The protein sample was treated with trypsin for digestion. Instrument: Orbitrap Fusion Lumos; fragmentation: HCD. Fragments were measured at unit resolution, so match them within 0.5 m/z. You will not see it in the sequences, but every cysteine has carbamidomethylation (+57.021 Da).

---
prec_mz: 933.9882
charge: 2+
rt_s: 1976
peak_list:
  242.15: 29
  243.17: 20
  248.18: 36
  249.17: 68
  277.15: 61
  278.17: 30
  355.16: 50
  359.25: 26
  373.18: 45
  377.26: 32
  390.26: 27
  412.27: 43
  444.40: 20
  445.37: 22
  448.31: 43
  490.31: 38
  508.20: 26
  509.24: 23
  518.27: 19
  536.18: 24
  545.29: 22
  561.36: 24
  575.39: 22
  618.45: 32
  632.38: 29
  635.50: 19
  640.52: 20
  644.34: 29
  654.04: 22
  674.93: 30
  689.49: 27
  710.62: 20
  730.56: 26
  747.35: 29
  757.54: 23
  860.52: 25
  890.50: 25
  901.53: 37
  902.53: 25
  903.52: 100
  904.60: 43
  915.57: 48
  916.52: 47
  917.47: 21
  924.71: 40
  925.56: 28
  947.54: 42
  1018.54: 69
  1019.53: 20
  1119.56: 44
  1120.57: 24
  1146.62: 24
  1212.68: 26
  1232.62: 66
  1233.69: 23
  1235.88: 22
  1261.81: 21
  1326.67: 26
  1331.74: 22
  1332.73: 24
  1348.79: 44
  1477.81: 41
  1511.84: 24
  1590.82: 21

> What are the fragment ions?
248.18 -> y2 +TK, 377.26 -> y3 +E, 448.31 -> y4 +A, 561.36 -> y5 +L, 632.38 -> y6 +A, 747.35 -> y7 +D, 860.52 -> y8 +L, 947.54 -> y9 +S, 1018.54 -> y10 +A, 1146.62 -> y11 +K, 1261.81 -> y12 +D, 1348.79 -> y13 +S, 674.93 -> y13²⁺, 1477.81 -> y14 +E, 1590.82 -> y15 +I, 277.15 -> b2 +YI, 390.26 -> b3 +I, 618.45 -> b11²⁺, 654.04 -> b12²⁺ +A, 710.62 -> b13²⁺ +L, 359.25 -> y3-H2O, 1331.74 -> y13-NH3, 903.52 -> b8-NH3, 249.17 -> a2, 924.71 -> precursor-H2O²⁺, 904.60 -> b8-NH3+i, 1019.53 -> y10+i

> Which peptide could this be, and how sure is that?
YIIESDKASLDALAETK - 99%

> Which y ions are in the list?
y2, y3, y4, y5, y6, y7, y8, y9, y10, y11, y12, y13, y14 and y15.

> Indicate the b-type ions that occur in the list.
b2, b3, b11, b12 and b13.

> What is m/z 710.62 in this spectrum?
Ion b13²⁺ is the peak at m/z 710.62: the first 13 residues (YIIESDKASLDAL), charge 2+.

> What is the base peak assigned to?
The signal at m/z 903.52 is annotated b8-NH3: the first 8 residues (YIIESDKA), charge 1+ after loss of ammonia.